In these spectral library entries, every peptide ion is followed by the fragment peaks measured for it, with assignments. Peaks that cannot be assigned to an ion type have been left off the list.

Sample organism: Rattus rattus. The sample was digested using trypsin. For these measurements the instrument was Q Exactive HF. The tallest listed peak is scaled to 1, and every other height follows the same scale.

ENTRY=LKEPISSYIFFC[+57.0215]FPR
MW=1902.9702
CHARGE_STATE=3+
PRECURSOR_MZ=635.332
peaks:
873.408;1.00 "y(6)"
136.076;0.92 "Y immonium"
579.268;0.81 "y(4)"
726.338;0.76 "y(5)"
255.145;0.62 "y(2)-17"
272.172;0.31 "y(2)"
455.174;0.24 "internal-FFC[+57.0215]"
419.243;0.20 "y(3)"
371.227;0.19 "b(3)"
402.214;0.18 "y(3)-17"
211.146;0.15 "internal-PI"
175.120;0.14 "y(1)"
$$$$
Estimated probability: 0.99

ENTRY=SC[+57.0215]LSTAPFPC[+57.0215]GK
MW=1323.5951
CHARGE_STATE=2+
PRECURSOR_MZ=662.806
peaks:
461.219;1.00 "y(4)"
248.070;0.58 "b(2)"
129.102;0.27 "y(1)-18"
258.090;0.23 "internal-PC[+57.0215]"
705.336;0.20 "y(6)"
364.164;0.18 "y(3)"
120.081;0.18 "F immonium"
608.288;0.12 "y(5)"
776.377;0.10 "y(7)"
204.133;0.08 "y(2)"
$$$$
Estimated probability: 0.99

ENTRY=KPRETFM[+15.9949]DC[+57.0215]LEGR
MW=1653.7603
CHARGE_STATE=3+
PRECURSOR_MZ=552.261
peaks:
731.841;1.00 "y(12)-64(2+)"
232.140;0.83 "y(2)"
634.300;0.73 "y(5)"
120.080;0.56 "F immonium"
361.183;0.49 "y(3)"
749.326;0.44 "y(6)"
175.119;0.41 "y(1)"
474.269;0.40 "y(4)"
158.092;0.37 "y(1)-17"
763.847;0.31 "y(12)(2+)"
759.413;0.25 "b(6)"
612.347;0.22 "b(5)"
133.043;0.21 "C(cam) immonium"
$$$$
Estimated probability: 0.99

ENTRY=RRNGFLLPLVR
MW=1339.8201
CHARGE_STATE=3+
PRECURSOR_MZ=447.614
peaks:
120.081;1.00 "F immonium"
175.119;0.96 "y(1)"
484.323;0.90 "y(4)"
614.315;0.41 "b(5)-17"
429.258;0.37 "b(7)(2+)"
242.665;0.32 "y(4)(2+)"
534.324;0.28 "b(9)(2+)"
158.092;0.24 "y(1)-17"
467.249;0.21 "b(4)-17"
727.393;0.20 "b(6)-17"
477.786;0.20 "b(8)(2+)"
372.717;0.19 "b(6)(2+)"
467.301;0.16 "y(4)-17"
$$$$
Estimated probability: 0.99

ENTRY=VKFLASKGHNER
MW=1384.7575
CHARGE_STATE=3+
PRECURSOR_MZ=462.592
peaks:
120.081;1.00 "F immonium"
612.287;0.72 "y(5)"
898.450;0.60 "y(8)"
175.119;0.37 "y(1)"
827.400;0.29 "y(7)"
414.209;0.25 "y(7)(2+)"
304.166;0.20 "y(2)"
449.729;0.15 "y(8)(2+)"
506.273;0.14 "y(9)(2+)"
110.071;0.13 "H immonium"
418.204;0.13 "y(3)"
$$$$
Estimated probability: 0.99